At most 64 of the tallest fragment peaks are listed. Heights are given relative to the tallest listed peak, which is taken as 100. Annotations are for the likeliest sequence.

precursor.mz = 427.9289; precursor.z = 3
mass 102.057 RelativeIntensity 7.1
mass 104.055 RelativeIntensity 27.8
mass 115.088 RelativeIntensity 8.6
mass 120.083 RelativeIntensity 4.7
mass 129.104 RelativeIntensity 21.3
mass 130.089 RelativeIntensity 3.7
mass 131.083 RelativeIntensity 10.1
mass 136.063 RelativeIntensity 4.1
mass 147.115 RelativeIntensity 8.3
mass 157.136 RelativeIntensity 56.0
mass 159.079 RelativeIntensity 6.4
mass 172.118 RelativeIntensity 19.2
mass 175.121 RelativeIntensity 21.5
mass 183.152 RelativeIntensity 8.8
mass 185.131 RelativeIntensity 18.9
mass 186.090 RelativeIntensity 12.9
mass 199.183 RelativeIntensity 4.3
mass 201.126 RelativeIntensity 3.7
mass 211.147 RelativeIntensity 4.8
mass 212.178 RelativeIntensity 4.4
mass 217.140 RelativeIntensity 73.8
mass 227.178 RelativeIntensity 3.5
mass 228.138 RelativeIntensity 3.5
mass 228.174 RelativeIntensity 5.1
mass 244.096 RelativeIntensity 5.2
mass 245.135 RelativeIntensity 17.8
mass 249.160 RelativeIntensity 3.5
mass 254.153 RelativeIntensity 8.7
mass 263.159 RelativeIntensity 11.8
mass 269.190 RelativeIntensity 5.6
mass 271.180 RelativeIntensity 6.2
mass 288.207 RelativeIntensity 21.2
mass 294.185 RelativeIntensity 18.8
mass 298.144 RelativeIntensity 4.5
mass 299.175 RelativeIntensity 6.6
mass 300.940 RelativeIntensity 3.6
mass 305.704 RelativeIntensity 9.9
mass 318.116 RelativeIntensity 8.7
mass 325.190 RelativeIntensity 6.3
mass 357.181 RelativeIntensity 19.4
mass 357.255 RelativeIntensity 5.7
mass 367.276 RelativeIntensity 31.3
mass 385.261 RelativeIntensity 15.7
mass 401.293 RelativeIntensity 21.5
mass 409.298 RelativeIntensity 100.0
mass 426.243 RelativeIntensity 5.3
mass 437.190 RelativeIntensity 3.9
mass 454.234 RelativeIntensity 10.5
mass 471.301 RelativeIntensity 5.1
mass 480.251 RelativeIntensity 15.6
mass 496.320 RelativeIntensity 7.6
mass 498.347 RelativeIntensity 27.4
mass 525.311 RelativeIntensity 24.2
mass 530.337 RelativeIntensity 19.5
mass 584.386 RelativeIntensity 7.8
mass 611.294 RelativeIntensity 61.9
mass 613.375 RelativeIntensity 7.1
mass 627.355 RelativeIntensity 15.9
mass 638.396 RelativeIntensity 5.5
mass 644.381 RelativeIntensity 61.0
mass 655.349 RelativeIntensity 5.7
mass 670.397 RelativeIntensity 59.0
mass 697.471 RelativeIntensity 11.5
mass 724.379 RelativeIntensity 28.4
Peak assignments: E immonium (102.057); y1 (175.121); b2-NH3 (211.147); b2 (228.174); b5-H2O++ (254.153); b5++ (263.159); y2-NH3 (271.180); y2 (288.207); int. AEP (298.144); int. PIN (325.190); y3 (401.293); int. KAEP (426.243); int. EPIN (454.234); b5 (525.311); y4 (530.337); y5-NH3 (627.355); b6 (638.396); y5 (644.381)
Possible peptides:
1. VKAEPINELLR, very strong
Share of listed intensity explained: 25% | Residues the ladder does not order: V1-K2, A3-P5
Further peaks fit a co-eluting peptide: ALGDIPLR/2 at m/z 427.76, with b2 (185.131); b4 (357.181); y3 (385.261); y4 (498.347); y5 (613.375); y6 (670.397)

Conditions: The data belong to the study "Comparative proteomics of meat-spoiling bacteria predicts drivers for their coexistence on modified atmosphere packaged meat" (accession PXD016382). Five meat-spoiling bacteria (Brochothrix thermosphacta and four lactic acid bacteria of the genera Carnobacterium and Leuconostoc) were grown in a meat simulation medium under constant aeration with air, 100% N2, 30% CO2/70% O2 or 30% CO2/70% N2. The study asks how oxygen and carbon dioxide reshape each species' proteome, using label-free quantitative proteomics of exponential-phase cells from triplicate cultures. The sample: material: bacterial cells; medium: meat simulation medium; time: exponential growth phase. Peptides were produced with trypsin as the protease. Note that the data were acquired on Q Exactive HF-X with HCD fragmentation.